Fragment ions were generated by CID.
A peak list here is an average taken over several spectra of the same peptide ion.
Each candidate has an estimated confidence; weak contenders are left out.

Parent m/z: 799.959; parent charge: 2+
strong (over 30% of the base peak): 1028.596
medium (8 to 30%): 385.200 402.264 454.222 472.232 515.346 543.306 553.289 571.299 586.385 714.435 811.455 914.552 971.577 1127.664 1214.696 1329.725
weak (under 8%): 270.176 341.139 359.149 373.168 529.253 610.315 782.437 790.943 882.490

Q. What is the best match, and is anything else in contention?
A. GLVDSVGGLSQALAIAK
Certainty: 0.99

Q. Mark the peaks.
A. y4 = 402.264 | y5 = 515.346 | y6 = 586.385 | y7 = 714.435 | y9 = 914.552 | y10 = 971.577 | y11 = 1028.596 | y12 = 1127.664 | y13 = 1214.696 | y14 = 1329.725 | b3 = 270.176 | b4 = 385.200 | b5 = 472.232 | b6 = 571.299 | b5-H2O = 454.222 | b6-H2O = 553.289 | b7-H2O = 610.315 | a6 = 543.306 | p-H2O++ = 790.943 | int(DSVG) = 359.149

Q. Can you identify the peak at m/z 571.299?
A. m/z 571.299 corresponds to b6, i.e. the first 6 residues (GLVDSV), charge 1+.

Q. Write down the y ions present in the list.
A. y4, y5, y6, y7, y9, y10, y11, y12, y13 and y14.